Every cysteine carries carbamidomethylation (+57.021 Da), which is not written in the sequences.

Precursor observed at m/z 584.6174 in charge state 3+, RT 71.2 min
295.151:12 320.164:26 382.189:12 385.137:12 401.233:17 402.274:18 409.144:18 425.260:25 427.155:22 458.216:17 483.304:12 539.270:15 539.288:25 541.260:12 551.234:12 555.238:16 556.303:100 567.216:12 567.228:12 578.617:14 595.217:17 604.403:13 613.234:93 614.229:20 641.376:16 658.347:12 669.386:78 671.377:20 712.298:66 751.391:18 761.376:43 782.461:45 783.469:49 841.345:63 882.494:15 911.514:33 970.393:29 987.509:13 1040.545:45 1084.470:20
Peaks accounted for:
y3 425.260
y4 556.303
y5 669.386
y6 782.461
y7 911.514
y8 1040.545
b4 427.155
b5 613.234
b6 712.298
b7 841.345
b8 970.393
y2-NH3 295.151
y4-NH3 539.270
b4-H2O 409.144
b5-H2O 595.217
parent-H2O^3+ 578.617
int. MLH 382.189
Top hit: HDSSWVEELLMLHR
P(correct): 99%
Modified residues: none | Chemical formula: C77H118N22O23S | Calculated mass: 1750.8461 Da | Cleavages seen: 8 of 13 | Protein match: Ectonucleotide pyrophosphatase/phosphodiesterase family member 1 (ENPP1, P22413) | Protein positions: 873-886 | Organism: Homo sapiens

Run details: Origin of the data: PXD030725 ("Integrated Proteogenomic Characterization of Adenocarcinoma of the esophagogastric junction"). Taxonomy: Homo sapiens. Experimental condition: material: esophagogastric junction tissue. The protein sample was treated with trypsin for digestion. What were the spectra measured on? autoflex.